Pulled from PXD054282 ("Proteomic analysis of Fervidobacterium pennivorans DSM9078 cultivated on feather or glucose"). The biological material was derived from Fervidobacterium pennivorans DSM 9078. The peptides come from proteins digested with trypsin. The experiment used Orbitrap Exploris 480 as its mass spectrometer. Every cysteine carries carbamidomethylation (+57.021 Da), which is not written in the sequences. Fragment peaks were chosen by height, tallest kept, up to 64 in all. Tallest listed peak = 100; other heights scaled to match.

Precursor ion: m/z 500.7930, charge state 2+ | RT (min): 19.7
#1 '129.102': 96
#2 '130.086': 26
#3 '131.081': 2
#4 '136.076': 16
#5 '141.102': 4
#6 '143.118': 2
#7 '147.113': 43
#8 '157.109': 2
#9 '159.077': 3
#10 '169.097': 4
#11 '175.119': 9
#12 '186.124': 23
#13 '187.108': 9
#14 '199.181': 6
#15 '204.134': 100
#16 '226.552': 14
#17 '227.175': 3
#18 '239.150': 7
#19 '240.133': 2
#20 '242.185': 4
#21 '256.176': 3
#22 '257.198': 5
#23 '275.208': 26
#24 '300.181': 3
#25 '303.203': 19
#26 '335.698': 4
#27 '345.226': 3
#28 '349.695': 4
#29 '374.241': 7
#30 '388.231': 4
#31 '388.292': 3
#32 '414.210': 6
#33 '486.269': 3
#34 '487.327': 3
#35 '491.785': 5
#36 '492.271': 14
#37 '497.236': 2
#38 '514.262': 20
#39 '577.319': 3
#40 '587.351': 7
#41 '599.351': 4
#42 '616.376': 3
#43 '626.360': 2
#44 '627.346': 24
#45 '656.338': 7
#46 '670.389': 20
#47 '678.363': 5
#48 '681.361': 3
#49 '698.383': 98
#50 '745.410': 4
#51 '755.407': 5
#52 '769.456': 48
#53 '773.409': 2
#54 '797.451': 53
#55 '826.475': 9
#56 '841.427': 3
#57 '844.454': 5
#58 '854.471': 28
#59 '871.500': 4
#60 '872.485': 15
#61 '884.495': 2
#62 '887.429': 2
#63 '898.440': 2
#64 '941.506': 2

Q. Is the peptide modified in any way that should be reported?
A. No, none.

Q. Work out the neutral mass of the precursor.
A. Applying (m/z − 1.00728) × 2 yields 999.571 Da.

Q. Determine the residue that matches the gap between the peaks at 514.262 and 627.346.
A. With a residue mass of 113.084, leucine or isoleucine (L/I) matches the gap of 113.084.

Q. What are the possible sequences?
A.
- VREEIAVGK (confident)

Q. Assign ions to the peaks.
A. y2 at 204.134; b6 at 698.383; y1-H2O at 129.102; b7 at 797.451; a7 at 769.456; y1 at 147.113; b8 at 854.471; y1-NH3 at 130.086; b5 at 627.346; y2-H2O at 186.124; b4 at 514.262; a6 at 670.389; y3 at 303.203; a8 at 826.475; y2-NH3 at 187.108; b2-NH3 at 239.150; y4 at 374.241; precursor-H2O 2+ at 491.785; b6 2+ at 349.695; y7 at 745.410; a5 at 599.351; y5 at 487.327; a4 at 486.269; b2 at 256.176; b6-NH3 at 681.361; b4-NH3 at 497.236